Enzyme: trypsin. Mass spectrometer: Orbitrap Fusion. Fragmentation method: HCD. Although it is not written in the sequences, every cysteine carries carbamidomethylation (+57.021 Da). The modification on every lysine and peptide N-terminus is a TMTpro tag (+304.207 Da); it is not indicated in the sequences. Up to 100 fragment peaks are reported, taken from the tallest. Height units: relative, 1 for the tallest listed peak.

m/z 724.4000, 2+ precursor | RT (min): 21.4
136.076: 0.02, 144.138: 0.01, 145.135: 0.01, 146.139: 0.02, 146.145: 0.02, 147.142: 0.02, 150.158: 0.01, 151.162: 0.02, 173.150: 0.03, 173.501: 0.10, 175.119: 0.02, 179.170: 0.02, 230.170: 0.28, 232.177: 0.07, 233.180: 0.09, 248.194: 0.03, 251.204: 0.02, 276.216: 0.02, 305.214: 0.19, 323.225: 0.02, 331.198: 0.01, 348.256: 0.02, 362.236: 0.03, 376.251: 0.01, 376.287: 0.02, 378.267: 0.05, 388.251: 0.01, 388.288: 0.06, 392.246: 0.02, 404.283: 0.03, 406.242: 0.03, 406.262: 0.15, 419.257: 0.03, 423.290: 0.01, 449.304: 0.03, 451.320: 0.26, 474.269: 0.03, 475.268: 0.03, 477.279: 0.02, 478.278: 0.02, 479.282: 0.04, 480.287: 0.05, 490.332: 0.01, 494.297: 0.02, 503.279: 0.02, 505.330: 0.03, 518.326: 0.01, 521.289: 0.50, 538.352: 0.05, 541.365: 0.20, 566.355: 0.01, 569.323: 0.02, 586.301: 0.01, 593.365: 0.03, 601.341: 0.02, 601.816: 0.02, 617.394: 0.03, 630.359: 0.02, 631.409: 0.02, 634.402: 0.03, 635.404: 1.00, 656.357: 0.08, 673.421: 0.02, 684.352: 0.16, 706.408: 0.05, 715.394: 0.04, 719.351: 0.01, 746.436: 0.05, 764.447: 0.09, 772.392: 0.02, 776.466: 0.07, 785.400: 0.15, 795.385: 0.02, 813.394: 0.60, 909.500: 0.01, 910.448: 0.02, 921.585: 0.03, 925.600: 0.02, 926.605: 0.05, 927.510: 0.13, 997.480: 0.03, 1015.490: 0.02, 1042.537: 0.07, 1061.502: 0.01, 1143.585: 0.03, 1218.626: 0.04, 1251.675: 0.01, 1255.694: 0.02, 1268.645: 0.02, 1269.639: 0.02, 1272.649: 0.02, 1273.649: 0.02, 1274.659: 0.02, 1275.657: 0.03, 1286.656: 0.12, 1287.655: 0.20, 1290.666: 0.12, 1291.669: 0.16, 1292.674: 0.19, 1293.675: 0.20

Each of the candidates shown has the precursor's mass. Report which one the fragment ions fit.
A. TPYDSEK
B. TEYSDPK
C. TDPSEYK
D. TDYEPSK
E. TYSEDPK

Option D, TDYEPSK.

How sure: 99%
Assignments:
y3 635.40
b4 813.39
b2 521.29
y1 451.32
tag ion 305.21
b3 684.35
b1 406.26
a4 785.40
y5 927.51
y4 764.45
a3 656.36
y6 1042.54
y2 538.35
y4-H2O 746.44
a1 378.27
precursor-H2O++ 715.39
b6 997.48
y3-H2O 617.39
imm Y 136.08
b5 910.45
b2-H2O 503.28
b4-H2O 795.39
y5-H2O 909.50